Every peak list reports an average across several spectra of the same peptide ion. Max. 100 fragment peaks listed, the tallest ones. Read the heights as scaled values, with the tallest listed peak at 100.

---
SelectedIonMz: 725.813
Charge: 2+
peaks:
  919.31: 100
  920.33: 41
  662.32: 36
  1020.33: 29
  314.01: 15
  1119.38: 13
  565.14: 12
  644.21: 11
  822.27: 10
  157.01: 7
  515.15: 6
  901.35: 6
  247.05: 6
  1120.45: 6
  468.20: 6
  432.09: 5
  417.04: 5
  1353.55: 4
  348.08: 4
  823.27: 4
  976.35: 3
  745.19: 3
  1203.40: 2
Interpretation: PSM(ox)VTPGAEC(cam)EEK 0.99
Mods: oxidation on M3 and carbamidomethylation on C10
Elemental formula: C58H95N15O24S2
Share of listed intensity explained: 76%
Cleavages seen: 6 of 12
Identified fragments: 919.31 y8; 920.33 y8 M+1; 1020.33 y9; 314.01 b3-H2O; 1119.38 y10; 565.14 y4; 822.27 y7; 157.01 a2; 515.15 b5-NH3; 901.35 y8-H2O; 1120.45 y10 M+1; 1353.55 y12; 823.27 y7 M+1

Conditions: The origin of the sample is Zea mays. How were the ions fragmented? By HCD. MS2 resolution: low (0.5 m/z tolerance).